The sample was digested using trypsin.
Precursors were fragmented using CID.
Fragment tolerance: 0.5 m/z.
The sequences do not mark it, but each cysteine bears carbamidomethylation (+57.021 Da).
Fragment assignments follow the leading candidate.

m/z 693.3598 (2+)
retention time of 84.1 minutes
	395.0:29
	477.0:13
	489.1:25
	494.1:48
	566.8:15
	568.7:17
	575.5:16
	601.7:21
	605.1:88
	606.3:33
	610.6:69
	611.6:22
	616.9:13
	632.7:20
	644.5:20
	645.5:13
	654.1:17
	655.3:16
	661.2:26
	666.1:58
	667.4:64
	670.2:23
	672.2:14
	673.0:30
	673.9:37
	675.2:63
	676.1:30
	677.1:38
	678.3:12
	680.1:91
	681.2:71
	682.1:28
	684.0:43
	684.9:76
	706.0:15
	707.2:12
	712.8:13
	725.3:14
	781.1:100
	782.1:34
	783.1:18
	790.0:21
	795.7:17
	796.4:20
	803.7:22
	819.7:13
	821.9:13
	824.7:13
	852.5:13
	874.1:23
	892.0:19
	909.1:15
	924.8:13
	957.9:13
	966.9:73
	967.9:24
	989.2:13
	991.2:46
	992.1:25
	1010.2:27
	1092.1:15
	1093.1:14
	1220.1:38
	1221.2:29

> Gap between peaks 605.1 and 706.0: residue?
The spacing comes out at 100.9. That corresponds to threonine (T), residue mass 101.0.

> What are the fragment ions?
y4 395.0, b4 477.0, y5 494.1, b6 605.1, b6 iso1 606.3, y6 680.1, prec-H2O++ 684.0, b7 706.0, y7 781.1, y7 iso1 782.1, b8-H2O 874.1, y9 909.1, b9 991.2, b9 iso1 992.1, y10 1010.2, b10 1092.1

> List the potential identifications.
YVLTGATWVTGAF - 0.99

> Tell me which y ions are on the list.
y4, y5, y6, y7, y9 and y10.

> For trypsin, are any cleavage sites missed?
None were missed.